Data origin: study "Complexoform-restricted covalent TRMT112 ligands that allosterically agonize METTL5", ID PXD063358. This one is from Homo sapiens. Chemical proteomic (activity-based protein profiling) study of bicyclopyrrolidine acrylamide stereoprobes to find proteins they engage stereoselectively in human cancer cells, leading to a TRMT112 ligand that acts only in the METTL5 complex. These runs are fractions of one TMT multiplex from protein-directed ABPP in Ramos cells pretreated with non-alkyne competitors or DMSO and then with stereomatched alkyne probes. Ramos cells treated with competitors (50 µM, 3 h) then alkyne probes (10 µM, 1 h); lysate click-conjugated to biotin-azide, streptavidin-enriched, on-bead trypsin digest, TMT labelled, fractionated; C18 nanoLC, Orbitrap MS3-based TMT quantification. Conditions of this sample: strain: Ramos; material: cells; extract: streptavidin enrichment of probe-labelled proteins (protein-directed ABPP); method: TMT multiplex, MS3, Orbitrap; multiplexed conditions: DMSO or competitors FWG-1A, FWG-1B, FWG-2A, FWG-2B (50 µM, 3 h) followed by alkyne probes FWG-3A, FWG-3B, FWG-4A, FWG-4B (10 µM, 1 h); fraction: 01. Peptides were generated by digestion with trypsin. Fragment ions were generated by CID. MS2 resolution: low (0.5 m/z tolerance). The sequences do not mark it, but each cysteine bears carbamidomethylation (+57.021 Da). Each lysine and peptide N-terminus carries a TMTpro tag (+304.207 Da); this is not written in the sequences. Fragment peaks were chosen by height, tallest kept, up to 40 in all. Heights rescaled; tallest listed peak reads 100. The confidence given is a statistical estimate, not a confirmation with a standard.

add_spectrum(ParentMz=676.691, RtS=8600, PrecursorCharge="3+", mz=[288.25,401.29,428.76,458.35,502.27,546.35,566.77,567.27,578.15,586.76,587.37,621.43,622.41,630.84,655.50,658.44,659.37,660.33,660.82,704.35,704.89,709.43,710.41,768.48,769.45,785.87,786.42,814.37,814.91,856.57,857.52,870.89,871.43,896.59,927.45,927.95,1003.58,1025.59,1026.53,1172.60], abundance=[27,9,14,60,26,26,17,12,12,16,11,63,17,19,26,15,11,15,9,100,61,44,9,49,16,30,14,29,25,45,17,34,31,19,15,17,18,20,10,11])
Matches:
#1 LQYFM[+15.9949]EQFYGIIR (99%)
PTMs: oxidation on M5; Chemical formula: C90[13C]7H143N19[15N]2O24S; Calculated mass: 2027.0511 Da; Matched intensity: 76%; Bond coverage: 11 of 12; Source protein: DNA-dependent protein kinase catalytic subunit (PRKDC, P78527); Residues: 338-350; Species: Homo sapiens
Ion assignments: 288.25 y2 +IR | 401.29 y3 +I | 458.35 y4 +G | 621.43 y5 +Y | 768.48 y6 +F | 896.59 y7 +Q | 1025.59 y8 +E | 1172.60 y9 +M[+15.9949] | 586.76 y9(2+) | 660.33 y10(2+) +F | 546.35 b2 +LQ | 709.43 b3 +Y | 856.57 b4 +F | 428.76 b4(2+) | 1003.58 b5 +M[+15.9949] | 502.27 b5(2+) | 566.77 b6(2+) +E | 630.84 b7(2+) +Q | 704.35 b8(2+) +F | 785.87 b9(2+) +Y | 814.37 b10(2+) +G | 870.89 b11(2+) +I | 927.95 b12(2+) +I | 622.41 y5 M+1 | 710.41 b3 M+1 | 769.45 y6 M+1 | 857.52 b4 M+1 | 1026.53 y8 M+1